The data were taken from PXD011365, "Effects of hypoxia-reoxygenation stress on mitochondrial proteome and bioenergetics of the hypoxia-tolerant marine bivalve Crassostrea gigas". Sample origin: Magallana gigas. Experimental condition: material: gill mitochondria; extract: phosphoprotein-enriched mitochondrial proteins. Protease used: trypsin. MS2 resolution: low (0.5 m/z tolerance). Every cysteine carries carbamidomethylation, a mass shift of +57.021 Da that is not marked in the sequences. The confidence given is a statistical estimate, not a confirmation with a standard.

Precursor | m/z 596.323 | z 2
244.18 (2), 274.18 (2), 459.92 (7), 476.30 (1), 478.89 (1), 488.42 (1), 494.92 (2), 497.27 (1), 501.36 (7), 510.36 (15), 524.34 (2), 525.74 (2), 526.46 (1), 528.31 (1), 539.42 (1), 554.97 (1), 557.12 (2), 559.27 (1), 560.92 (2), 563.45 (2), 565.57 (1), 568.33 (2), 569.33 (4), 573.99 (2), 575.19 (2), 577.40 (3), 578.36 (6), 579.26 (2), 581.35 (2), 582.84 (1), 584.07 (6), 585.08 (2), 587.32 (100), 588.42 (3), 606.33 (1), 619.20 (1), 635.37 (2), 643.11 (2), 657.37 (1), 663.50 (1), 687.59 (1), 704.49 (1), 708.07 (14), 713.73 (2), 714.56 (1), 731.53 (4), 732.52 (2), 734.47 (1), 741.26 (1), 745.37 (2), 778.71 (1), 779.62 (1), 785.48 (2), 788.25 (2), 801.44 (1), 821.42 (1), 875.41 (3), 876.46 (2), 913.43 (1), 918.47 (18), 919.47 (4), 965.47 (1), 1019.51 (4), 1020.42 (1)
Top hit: TATPSVFVAGNK
Match probability: 0.99
Chemical formula: C53H86N14O17; Matched intensity: 57%; Bonds covered: 3 of 11; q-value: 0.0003; Measured neutral mass: 1190.631 Da
Fragment ions: 244.18 (y2-NH3); 274.18 (b3); 459.92 (y9++); 510.36 (y10++); 587.32 (parent-H2O++); 635.37 (y6); 918.47 (y9); 919.47 (y9 iso1); 1019.51 (y10); 1020.42 (y10 iso1)